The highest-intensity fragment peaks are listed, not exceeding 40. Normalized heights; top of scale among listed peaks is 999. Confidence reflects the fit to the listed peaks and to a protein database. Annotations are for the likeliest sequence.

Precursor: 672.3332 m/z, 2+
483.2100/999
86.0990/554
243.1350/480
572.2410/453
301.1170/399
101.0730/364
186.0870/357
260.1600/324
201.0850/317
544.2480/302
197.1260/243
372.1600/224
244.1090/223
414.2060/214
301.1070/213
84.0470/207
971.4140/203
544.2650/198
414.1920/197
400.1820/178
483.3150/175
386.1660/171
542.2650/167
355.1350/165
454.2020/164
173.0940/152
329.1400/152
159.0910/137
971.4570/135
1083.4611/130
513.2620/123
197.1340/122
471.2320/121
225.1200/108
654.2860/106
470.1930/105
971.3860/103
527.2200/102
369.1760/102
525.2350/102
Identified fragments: y2 +QL = 260.1600 | b2 +AE = 201.0850 | b3 +Q = 329.1400 | b4 +G = 386.1660 | b5 +W = 572.2410 | b9 = 971.4140 | y2-NH3 = 243.1350 | b6-NH3 = 654.2860 | a2 = 173.0940 | a5 = 544.2480 | DGQ internal = 301.1070 | QGW internal = 372.1600 | VDGQ internal = 400.1820 | DGQL internal = 414.1920 | QGWV internal = 471.2320 | Imm-L/I = 86.0990 | Imm-Q = 101.0730 | Imm-W = 159.0910
Top hit: AEQGWVDGQLQL
Chance of being right: 0.99
Modifications: none | Theoretical neutral mass: 1342.6517 Da | Error: +0.1 ppm | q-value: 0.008 | Protein match: Protein sel-1 homolog 1 (SEL1L, Q9UBV2) | Location: 478-489 | Measured neutral mass: 1342.652 Da | Stretches of unproven order: A1-E2, V6-Q9, Q11-L12

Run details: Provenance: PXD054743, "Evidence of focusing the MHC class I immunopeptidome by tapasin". The sample was taken from Homo sapiens. Conditions of this sample: strain: LCL 721.220; material: B-lymphoblast cell line; genotype: HLA-B*44:05 W147A mutant with tapasin; extract: MHC class I immunoaffinity purified peptides, acid eluted; fraction: 3. The peptides were not produced by a protease digestion step. These spectra were measured on TripleTOF 5600.